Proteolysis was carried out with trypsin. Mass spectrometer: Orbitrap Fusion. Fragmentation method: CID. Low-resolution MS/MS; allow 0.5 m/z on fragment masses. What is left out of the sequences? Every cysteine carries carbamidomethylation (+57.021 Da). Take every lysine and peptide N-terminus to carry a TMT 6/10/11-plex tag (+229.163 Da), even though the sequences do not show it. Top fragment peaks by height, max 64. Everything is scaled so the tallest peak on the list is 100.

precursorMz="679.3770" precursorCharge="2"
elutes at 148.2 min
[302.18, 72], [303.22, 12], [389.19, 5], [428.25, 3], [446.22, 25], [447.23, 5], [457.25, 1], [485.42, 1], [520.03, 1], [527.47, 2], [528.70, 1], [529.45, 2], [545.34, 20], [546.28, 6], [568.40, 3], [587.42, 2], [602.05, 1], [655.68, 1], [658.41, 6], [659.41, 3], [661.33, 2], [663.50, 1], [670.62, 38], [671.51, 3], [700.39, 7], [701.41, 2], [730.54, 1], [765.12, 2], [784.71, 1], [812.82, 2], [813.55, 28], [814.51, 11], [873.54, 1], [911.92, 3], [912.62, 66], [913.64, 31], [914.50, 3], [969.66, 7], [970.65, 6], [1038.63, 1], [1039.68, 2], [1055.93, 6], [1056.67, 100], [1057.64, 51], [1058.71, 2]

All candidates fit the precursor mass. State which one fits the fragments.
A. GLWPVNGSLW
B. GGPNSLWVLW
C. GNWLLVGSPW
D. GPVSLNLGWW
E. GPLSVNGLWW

The answer is C, GNWLLVGSPW.

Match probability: 0.99
Peak assignments:
| m/z | ion |
|---|---|
| 1056.67 | b8 |
| 302.18 | y2 |
| 912.62 | b6 |
| 1057.64 | b8 isotope |
| 670.62 | precursor-H2O 2+ |
| 913.64 | b6 isotope |
| 813.55 | b5 |
| 446.22 | y4 |
| 545.34 | y5 |
| 814.51 | b5 isotope |
| 700.39 | b4 |
| 969.66 | b7 |
| 546.28 | y5 isotope |
| 658.41 | y6 |
| 447.23 | y4 isotope |
| 389.19 | y3 |
| 428.25 | y4-H2O |
| 701.41 | b4 isotope |